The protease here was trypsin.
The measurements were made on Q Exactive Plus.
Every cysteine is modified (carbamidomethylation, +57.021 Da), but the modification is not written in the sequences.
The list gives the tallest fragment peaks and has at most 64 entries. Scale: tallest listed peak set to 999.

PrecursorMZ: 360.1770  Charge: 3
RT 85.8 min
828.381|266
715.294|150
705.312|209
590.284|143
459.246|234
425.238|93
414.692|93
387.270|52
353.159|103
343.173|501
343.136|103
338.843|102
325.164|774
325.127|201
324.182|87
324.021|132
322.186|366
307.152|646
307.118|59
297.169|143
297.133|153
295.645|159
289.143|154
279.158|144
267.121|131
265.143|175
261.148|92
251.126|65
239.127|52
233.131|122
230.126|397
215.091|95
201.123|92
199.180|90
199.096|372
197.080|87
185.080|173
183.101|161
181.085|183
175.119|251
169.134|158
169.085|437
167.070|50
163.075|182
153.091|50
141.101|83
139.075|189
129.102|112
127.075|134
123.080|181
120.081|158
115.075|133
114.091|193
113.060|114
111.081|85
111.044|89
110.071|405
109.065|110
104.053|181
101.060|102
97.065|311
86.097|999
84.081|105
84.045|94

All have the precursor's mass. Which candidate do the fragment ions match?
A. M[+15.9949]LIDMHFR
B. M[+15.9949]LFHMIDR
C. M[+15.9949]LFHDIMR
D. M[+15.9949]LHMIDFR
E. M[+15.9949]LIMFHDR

Which one? A, M[+15.9949]LIDMHFR.

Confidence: confident
Matched peaks:
- 86.097: imm. L/I
- 104.053: imm. M
- 110.071: imm. H
- 120.081: imm. F
- 175.119: y1
- 230.126: y3^2+
- 233.131: a2
- 295.645: y4^2+
- 322.186: y2
- 338.843: p-CH4SO^3+
- 353.159: y5^2+
- 425.238: b4-CH4SO
- 459.246: y3
- 590.284: y4
- 705.312: y5